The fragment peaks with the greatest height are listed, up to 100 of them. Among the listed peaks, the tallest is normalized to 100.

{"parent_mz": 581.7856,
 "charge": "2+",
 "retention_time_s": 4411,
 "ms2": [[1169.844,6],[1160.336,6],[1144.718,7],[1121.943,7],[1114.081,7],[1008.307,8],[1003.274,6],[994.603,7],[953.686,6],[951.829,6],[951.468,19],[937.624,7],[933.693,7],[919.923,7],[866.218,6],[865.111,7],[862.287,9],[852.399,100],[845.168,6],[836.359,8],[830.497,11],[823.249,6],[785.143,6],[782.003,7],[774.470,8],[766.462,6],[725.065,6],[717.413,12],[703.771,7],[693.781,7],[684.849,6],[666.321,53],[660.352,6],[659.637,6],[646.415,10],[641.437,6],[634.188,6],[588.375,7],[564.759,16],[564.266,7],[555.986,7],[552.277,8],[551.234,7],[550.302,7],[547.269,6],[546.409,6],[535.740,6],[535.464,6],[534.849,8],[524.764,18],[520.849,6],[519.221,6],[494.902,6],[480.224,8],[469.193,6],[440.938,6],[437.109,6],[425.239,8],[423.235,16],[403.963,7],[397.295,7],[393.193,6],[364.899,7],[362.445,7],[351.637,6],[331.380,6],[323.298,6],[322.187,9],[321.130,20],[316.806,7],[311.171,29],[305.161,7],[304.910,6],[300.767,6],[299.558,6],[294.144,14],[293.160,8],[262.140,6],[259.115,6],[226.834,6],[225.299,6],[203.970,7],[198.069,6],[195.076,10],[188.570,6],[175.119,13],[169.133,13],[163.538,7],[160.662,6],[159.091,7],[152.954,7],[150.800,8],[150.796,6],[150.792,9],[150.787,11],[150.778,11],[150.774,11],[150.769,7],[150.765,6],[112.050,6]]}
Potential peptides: {"NPVWNETFR": 0.99}
Bond coverage: 8 of 8
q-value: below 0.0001
Observed mass: 1161.557 Da
Residues the ladder does not order: none
Explained peaks: 159.091 [Imm-W] | 175.119 [y1] | 195.076 [b2-NH3] | 293.160 [b3-H2O] | 294.144 [b3-NH3] | 305.161 [y2-NH3] | 311.171 [b3] | 322.187 [y2] | 423.235 [y3] | 480.224 [b4-NH3] | 524.764 [y8++] | 552.277 [y4] | 666.321 [y5] | 852.399 [y6] | 951.468 [y7]

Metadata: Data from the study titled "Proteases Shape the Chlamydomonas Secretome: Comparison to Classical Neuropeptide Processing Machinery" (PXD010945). Source organism: Chlamydomonas reinhardtii. Experimental condition: material: soluble secretome of mating gametes; extract: SDS-PAGE gel slice, tryptic digest. The digest was prepared with trypsin. MS instrument: Orbitrap Fusion.